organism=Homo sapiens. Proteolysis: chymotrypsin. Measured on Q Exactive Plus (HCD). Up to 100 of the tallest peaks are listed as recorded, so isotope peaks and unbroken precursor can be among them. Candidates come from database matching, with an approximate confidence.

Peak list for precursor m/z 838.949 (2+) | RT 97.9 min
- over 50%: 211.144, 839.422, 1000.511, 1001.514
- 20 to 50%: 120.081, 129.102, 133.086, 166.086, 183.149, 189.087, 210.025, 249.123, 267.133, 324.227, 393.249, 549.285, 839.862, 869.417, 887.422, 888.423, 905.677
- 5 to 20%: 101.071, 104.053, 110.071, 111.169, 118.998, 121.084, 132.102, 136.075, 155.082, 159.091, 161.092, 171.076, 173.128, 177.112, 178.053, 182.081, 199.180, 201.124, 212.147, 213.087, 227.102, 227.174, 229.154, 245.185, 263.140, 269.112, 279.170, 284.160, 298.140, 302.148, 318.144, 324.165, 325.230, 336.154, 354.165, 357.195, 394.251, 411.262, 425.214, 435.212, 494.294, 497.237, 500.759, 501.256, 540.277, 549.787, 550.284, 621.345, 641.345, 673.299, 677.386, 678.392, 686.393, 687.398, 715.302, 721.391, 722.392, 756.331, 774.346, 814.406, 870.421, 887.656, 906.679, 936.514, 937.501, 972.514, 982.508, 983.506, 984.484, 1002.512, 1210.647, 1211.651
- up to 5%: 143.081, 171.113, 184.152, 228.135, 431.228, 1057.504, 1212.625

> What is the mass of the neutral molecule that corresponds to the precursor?
Computed: 1675.883 Da. Method: (m/z − 1.00728) × 2.

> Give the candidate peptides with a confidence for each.
SVHTM[+15.9949]TTLIPILSTF - firm

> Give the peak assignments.
104.053 is imm. M, 110.071 is imm. H, 120.081 is imm. F, 121.084 is imm. F M+1, 166.086 is y1, 249.123 is y2-H2O, 267.133 is y2, 324.165 is b3, 324.227 is internal LIP, 325.230 is internal LIP M+1, 336.154 is y3-H2O, 354.165 is y3, 411.262 is internal PILS, 425.214 is b4, 435.212 is b8-H2O++, 500.759 is b9++, 501.256 is b9++ M+1, 540.277 is b10-H2O++, 549.285 is b10++, 549.787 is b10++ M+1, 550.284 is b10++ M+2, 673.299 is b6, 677.386 is y6, 678.392 is y6 M+1, 756.331 is b7-H2O, 774.346 is b7, 869.417 is b8-H2O, 870.421 is b8-H2O M+1, 887.422 is b8, 888.423 is b8 M+1, 936.514 is b9-CH4SO, 972.514 is a9, 982.508 is b9-H2O, 983.506 is b9-H2O M+1, 1000.511 is b9, 1001.514 is b9 M+1, 1002.512 is b9 M+2, 1210.647 is b11, 1211.651 is b11 M+1